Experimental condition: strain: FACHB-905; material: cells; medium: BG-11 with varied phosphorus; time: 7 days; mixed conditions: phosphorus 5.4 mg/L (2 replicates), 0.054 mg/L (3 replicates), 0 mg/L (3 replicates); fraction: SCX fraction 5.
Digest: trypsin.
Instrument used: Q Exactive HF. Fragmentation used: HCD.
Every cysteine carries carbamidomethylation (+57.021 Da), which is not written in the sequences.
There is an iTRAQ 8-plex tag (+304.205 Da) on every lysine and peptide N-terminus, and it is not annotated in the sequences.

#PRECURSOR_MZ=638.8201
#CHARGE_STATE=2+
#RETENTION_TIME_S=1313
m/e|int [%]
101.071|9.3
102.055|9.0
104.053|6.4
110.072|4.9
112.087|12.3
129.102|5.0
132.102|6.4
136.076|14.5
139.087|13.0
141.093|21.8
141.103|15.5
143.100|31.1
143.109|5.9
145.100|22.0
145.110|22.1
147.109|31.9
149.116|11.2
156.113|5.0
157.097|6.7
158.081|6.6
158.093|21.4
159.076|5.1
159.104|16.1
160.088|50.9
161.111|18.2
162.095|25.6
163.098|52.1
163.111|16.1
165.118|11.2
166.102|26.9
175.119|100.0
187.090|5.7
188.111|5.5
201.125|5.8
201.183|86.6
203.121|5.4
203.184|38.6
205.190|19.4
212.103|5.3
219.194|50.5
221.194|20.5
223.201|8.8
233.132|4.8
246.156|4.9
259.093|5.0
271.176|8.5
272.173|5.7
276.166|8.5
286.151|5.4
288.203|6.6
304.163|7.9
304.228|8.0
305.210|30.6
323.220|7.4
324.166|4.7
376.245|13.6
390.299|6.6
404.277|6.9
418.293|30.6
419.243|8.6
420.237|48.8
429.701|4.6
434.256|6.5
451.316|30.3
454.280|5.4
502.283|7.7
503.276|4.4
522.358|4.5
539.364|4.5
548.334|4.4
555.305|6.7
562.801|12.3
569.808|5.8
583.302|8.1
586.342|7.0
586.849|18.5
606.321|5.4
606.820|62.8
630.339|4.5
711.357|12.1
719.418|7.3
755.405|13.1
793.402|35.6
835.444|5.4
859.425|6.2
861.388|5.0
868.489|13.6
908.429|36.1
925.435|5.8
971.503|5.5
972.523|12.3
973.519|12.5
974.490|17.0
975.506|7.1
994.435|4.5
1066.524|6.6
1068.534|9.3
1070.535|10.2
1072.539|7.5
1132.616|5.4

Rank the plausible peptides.
DYQM[Oxidation]MLR [0.98]

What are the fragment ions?
imm Q: 101.071
imm M: 104.053
imm R-NH3: 112.087
imm Y: 136.076
y1-NH3: 158.093
y1: 175.119
y2-NH3: 271.176
y2: 288.203
whole tag: 305.210
y3: 419.243
b1: 420.237
y4-CH4SO: 502.283
a2: 555.305
b2: 583.302
precursor-CH4SO^2+: 606.820
y5-CH4SO: 630.339
b3: 711.357
y6-CH4SO: 793.402
b5-CH4SO: 925.435

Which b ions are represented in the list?
b1, b2 and b3.

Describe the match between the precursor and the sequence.
Error -0.1 ppm vs. calculated m/z 638.8202.

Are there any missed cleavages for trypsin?
No missed sites.

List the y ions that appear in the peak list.
y1, y2 and y3.